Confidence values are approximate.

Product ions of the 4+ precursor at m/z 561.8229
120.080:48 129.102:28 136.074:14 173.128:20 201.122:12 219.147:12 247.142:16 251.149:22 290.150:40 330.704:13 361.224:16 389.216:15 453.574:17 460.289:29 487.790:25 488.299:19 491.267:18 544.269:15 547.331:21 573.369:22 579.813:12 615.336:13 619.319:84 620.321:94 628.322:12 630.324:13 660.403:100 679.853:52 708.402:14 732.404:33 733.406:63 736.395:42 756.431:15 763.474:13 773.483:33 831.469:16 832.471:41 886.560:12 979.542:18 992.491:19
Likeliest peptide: HLIHSDKDLVAELLSIANKK
How sure: fairly confident
PTMs: none; Formula: C100H170N28O30; Precursor mass error: -0.6 ppm; Neutral mass: 2243.262 Da; Residues the ladder does not order: H1-L2, I3-V10, A17-K20
Matched peaks: y4 at 460.289; y5 +I at 573.369; y6 +S at 660.403; y6²⁺ at 330.704; y7 +L at 773.483; y8 +L at 886.560; b2 +HL at 251.149; b10²⁺ at 579.813; b11²⁺ +A at 615.336; b12²⁺ +E at 679.853; b12³⁺ at 453.574; b13²⁺ +L at 736.395; b13³⁺ at 491.267; y1-H2O at 129.102

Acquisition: The digesting enzyme was trypsin. The instrument in this experiment was LTQ Orbitrap Elite; ions were fragmented by HCD.